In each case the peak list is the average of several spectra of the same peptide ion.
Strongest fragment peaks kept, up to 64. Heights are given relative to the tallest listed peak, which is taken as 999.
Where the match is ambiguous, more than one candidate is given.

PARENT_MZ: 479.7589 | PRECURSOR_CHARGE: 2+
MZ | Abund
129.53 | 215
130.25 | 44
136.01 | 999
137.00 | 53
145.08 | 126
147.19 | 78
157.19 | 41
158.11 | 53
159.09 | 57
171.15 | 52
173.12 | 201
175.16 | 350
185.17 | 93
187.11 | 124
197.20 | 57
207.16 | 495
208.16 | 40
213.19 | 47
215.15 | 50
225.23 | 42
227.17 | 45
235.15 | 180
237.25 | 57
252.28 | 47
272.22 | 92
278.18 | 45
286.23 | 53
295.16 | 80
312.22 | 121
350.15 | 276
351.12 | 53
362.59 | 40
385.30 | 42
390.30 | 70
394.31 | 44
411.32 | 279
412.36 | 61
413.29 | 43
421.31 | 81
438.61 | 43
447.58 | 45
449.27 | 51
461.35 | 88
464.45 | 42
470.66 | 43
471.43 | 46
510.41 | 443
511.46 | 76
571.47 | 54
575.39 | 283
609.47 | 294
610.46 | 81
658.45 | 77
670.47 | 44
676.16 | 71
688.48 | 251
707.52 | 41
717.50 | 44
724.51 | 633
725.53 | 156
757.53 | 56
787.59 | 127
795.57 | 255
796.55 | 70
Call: YADVVVHR (high)
PTMs: none
Backbone bonds with an ion: 7 of 7
Fragment ions:
m/z 175.16: y1
m/z 312.22: y2
m/z 411.32: y3
m/z 510.41: y4
m/z 609.47: y5
m/z 724.51: y6
m/z 795.57: y7
m/z 235.15: b2
m/z 350.15: b3
m/z 449.27: b4
m/z 157.19: y1-H2O
m/z 295.16: y2-NH3
m/z 394.31: y3-NH3
m/z 707.52: y6-NH3
m/z 207.16: a2
m/z 421.31: a4
m/z 351.12: b3 M+1
m/z 412.36: y3 M+1
m/z 511.46: y4 M+1
m/z 610.46: y5 M+1
m/z 725.53: y6 M+1
m/z 796.55: y7 M+1

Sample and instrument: The analysed material came from Zea mays. The spectra were recorded with HCD fragmentation. Low-resolution MS/MS; allow 0.5 m/z on fragment masses.